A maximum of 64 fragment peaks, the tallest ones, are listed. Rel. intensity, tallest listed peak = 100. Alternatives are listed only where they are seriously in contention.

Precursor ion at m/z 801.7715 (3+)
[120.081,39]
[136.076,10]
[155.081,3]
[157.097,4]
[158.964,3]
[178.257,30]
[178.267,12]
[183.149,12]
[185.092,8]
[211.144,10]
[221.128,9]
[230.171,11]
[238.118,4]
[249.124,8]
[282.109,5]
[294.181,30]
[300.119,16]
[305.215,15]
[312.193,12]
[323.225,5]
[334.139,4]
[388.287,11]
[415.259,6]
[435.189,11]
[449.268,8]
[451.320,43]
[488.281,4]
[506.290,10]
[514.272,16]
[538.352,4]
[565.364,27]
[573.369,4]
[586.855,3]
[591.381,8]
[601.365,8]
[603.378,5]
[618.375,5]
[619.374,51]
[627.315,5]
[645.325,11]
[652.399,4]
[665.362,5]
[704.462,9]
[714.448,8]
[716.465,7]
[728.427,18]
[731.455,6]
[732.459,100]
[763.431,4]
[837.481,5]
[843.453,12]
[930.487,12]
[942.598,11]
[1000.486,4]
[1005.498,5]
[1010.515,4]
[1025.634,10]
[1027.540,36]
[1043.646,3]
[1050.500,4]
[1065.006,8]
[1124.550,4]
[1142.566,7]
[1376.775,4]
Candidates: unknown
Measured neutral mass: 2402.293 Da

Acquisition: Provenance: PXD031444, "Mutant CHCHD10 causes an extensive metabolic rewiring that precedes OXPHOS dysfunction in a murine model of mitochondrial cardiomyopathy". Organism of origin: Mus musculus. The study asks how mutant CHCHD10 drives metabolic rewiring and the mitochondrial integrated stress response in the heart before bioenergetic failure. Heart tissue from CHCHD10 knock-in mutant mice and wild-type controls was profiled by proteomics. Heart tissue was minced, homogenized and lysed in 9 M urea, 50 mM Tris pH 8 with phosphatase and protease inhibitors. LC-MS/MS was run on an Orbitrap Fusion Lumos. Conditions of this sample: material: heart. Digestion: trypsin. Measured on Orbitrap Fusion Lumos (HCD).